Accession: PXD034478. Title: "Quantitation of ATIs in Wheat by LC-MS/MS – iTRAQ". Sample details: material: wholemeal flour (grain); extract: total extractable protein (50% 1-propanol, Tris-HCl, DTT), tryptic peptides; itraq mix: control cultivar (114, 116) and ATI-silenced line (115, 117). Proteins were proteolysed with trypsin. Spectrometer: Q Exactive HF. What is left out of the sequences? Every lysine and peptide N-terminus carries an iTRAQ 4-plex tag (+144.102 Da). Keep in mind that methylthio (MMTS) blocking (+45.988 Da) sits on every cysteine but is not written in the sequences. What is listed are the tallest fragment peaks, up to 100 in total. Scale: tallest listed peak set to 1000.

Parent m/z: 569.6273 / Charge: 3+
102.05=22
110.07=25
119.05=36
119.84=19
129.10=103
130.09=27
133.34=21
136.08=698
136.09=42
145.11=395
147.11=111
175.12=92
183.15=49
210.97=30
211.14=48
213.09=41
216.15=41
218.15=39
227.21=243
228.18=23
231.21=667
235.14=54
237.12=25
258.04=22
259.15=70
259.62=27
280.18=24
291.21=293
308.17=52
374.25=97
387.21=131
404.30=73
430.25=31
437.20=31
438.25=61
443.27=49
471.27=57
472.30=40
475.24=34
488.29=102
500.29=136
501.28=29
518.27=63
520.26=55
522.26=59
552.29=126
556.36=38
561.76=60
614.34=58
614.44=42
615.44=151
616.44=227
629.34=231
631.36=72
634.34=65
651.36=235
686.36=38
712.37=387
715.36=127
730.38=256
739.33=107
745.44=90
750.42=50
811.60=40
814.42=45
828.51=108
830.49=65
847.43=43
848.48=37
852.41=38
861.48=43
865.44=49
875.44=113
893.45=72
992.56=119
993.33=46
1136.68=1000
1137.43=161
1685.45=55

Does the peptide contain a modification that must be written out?
Yes, it is modified: oxidation on M10.

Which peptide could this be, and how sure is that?
NQLETYVYNM[+15.9949]K
How sure: secure

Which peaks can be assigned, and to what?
{"102.05": "immonium E", "136.08": "immonium Y", "145.11": "cleaved tag", "259.15": "b1", "291.21": "y1", "374.25": "y2-64", "387.21": "b2", "438.25": "y2", "472.30": "a3", "488.29": "y3-64", "500.29": "b3", "552.29": "y3", "629.34": "b4", "651.36": "y4-64", "712.37": "b5-18", "715.36": "y4", "730.38": "b5", "814.42": "y5", "875.44": "b6-18", "893.45": "b6"}

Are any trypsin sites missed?
None.

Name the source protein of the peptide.
Uncharacterized protein (TRITD_6Bv1G012740, A0A9R1B6M8, Triticum turgidum), residues 569 to 579 (not unique: other genes encoding it, 3).